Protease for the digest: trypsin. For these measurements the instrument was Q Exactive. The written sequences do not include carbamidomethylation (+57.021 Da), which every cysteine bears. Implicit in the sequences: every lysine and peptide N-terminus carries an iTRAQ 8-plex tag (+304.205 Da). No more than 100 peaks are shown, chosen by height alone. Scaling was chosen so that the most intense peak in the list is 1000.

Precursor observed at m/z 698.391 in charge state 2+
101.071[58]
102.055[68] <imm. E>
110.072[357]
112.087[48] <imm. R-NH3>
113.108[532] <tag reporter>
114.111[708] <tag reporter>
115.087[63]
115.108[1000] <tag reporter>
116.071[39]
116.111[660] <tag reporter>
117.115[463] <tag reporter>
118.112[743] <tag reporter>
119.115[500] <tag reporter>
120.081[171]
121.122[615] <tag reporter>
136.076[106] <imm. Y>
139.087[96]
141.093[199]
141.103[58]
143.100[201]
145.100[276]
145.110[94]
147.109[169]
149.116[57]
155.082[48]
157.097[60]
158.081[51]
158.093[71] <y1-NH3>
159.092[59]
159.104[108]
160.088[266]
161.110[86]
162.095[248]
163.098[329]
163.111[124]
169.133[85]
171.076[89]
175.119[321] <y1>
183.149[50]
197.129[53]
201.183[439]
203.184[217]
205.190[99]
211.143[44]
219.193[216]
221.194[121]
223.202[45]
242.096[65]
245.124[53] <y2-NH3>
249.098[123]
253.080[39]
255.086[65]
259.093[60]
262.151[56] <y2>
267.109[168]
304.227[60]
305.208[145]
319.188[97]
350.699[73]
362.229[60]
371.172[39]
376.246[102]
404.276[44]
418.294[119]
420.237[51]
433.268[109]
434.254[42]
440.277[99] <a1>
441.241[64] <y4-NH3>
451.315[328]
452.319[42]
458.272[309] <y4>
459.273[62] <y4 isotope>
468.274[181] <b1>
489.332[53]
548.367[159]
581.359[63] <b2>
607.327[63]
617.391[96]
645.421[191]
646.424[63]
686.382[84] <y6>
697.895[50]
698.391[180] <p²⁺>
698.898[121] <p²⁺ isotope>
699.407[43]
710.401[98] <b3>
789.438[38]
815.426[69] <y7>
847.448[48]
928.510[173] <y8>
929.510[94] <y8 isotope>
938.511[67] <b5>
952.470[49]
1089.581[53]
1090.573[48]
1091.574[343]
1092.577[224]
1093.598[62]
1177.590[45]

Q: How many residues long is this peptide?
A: 9 residues long.

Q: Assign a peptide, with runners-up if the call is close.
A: YLEVEPVSR
Estimated confidence: 0.99
Other candidates: none close

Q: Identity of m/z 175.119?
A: The peak at m/z 175.119 belongs to y1, i.e. the last residue (R), charge 1+.

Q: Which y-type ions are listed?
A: y1, y2, y4, y6, y7 and y8.

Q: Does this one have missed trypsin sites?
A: Zero.